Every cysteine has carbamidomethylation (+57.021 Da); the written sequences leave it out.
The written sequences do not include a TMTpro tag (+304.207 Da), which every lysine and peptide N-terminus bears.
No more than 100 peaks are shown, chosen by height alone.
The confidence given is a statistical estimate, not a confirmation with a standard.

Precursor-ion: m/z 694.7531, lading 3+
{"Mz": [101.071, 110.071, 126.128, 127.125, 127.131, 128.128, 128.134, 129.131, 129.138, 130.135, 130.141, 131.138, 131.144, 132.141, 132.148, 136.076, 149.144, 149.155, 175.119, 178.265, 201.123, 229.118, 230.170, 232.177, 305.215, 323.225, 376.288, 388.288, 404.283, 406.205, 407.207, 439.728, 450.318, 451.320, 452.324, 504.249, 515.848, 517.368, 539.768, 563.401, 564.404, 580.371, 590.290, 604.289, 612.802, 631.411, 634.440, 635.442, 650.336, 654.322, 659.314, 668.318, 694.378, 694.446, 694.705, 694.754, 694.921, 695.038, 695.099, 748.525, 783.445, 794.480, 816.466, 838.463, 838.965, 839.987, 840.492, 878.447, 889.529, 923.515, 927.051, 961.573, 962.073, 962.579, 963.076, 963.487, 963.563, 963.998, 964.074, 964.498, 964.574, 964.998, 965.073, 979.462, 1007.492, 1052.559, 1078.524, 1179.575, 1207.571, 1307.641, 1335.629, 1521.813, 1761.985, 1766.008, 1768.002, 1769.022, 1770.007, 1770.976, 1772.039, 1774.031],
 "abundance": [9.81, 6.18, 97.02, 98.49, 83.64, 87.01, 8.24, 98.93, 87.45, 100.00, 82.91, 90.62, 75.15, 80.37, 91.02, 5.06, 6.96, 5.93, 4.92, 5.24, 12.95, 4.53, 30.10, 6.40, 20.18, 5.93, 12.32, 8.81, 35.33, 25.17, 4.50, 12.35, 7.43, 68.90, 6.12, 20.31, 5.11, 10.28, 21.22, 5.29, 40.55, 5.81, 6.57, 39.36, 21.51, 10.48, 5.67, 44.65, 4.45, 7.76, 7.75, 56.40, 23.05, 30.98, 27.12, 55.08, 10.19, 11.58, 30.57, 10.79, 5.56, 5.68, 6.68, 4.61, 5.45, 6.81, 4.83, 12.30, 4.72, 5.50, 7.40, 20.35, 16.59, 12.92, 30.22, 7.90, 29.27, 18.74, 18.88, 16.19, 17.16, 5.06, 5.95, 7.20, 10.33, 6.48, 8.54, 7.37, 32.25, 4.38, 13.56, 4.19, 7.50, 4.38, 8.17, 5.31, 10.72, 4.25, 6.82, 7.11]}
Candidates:
  VINYEEFKK - 99%
Chemical formula: C79[13C]21H159N15[15N]6O25; Matched intensity: 59%; Bonds covered: 7 of 8; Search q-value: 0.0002; From protein: Tubulin polymerization-promoting protein family member 3 (Tppp3, Q9CRB6); Location: 69-77; Observed mass: 2081.237 Da; Order taken from the database: F7-K8
Fragment ions:
m/z 126.128: reporter
m/z 127.125: reporter
m/z 127.131: reporter
m/z 128.128: reporter
m/z 128.134: reporter
m/z 129.131: reporter
m/z 129.138: reporter
m/z 130.135: reporter
m/z 130.141: reporter
m/z 131.138: reporter
m/z 131.144: reporter
m/z 132.141: reporter
m/z 132.148: reporter
m/z 136.076: Imm-Y
m/z 305.215: intact tag
m/z 376.288: a1
m/z 404.283: b1
m/z 451.320: y1
m/z 452.324: y1 13C
m/z 515.848: y3^2
m/z 517.368: b2
m/z 580.371: y4^2
m/z 631.411: b3
m/z 694.754: parent^3
m/z 783.445: y7^2
m/z 794.480: b4
m/z 816.466: b8^2
m/z 839.987: y8^2
m/z 840.492: y8^2 13C
m/z 923.515: b5
m/z 1052.559: b6

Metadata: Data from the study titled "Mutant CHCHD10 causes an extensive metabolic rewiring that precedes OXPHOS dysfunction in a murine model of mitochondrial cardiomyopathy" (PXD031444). Sample organism: Mus musculus. The sample: material: heart. The proteins were cleaved with trypsin. The measurements used Orbitrap Fusion Lumos as the mass spectrometer and HCD for fragmentation.